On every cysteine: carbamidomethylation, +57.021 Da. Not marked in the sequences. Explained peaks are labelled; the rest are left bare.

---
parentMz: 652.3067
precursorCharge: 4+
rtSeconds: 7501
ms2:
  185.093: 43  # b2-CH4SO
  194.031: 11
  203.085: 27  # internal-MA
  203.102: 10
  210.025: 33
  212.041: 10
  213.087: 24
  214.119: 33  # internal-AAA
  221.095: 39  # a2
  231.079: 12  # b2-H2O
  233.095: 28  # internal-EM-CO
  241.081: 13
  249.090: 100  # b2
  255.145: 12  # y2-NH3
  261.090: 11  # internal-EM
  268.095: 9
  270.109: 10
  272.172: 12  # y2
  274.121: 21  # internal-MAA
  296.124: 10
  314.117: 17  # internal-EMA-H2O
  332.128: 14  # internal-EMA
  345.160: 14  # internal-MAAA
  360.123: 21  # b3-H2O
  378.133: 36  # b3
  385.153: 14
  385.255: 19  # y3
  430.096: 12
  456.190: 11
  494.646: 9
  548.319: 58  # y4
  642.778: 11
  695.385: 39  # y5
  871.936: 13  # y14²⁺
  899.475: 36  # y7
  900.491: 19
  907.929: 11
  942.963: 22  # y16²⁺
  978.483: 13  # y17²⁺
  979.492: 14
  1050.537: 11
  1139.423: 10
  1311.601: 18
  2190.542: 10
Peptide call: M[Oxidation]TEMAAAAADAERDEKGFFYLPR, 0.90
Modifications: oxidation on M1 | Monoisotopic mass: 2605.1941 Da | Explained intensity: 70% | Bonds covered: 10 of 22 | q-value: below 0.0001 | Source protein: Superoxide dismutase, putative (LtaPh_3027600, A0A640KMR3) | Position in protein: 37-59 | Taxon: Leishmania tarentolae

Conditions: The study covers Leishmania tarentolae and Trypanosoma cruzi cruzi. Proteins precipitated in cold ammonium acetate/methanol, digested with trypsin, analysed by nanoLC-MS/MS on a Q Exactive Plus with EASY-nanoLC 1000, label-free. Digested with trypsin.